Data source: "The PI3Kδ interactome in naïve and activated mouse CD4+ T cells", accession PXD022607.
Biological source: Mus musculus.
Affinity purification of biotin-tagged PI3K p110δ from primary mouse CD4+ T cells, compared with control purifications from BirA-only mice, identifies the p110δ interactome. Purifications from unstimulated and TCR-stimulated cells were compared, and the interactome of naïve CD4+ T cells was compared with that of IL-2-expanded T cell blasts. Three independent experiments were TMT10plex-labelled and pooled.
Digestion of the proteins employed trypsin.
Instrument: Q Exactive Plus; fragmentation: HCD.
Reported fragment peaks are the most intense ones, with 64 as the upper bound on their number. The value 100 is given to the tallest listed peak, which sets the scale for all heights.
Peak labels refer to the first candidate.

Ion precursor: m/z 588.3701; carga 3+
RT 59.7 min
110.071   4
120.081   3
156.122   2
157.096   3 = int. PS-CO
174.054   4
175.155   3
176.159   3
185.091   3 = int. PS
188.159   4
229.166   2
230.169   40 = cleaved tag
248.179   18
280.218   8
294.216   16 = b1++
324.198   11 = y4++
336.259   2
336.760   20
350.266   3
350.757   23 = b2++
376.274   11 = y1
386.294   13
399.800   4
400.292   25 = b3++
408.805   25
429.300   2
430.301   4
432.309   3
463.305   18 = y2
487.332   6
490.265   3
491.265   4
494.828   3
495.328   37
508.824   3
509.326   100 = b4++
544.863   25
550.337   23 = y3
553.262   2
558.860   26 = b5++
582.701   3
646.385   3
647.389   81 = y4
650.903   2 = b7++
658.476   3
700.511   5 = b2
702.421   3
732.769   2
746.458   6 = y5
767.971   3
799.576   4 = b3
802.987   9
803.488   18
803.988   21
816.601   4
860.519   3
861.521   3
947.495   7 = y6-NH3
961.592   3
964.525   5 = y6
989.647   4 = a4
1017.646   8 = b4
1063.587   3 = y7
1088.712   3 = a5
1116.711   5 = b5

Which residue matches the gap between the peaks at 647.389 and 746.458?
Peak-to-peak difference 99.069; matches valine (V), residue mass 99.068.

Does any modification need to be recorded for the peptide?
Yes. Reportable: a TMT 6/10/11-plex tag on the N-terminus, a TMT 6/10/11-plex tag on K1, dioxidation on W4 and a TMT 6/10/11-plex tag on K9.

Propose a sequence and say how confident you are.
(tmt)-K(tmt)LVW(diox)VPSSK(tmt)
Match probability: 0.90

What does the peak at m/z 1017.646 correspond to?
The ion b4 gives the peak at m/z 1017.646; it corresponds to the first 4 residues (KLVW), charge 1+.

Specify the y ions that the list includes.
y1, y2, y3, y4, y5, y6 and y7.

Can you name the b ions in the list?
b1, b2, b3, b4, b5 and b7.